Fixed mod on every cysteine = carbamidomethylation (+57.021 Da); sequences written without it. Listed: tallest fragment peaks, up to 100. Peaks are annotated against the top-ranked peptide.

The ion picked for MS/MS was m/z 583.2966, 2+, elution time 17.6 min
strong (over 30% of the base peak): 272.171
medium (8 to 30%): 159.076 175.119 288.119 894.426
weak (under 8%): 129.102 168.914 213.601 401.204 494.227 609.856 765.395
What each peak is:
159.076 b2
175.119 y1
272.171 y2
288.119 b3
401.204 b4
494.227 internal-YSKD
765.395 y6
894.426 b8
Assignment: TGEIYSKDPR (prob. 99%)
Modified residues: none | Calculated mass: 1164.5775 Da | Backbone bonds with an ion: 5 of 9 | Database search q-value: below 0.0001 | Precursor neutral mass: 1164.579 Da | Order not shown by the fragments: T1-G2, Y5-D8

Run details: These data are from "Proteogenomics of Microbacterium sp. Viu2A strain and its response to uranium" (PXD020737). Biological source: Microbacterium sp. Experimental condition: strain: Viu2A. The protein sample was treated with trypsin for digestion. These spectra were measured on Q Exactive HF.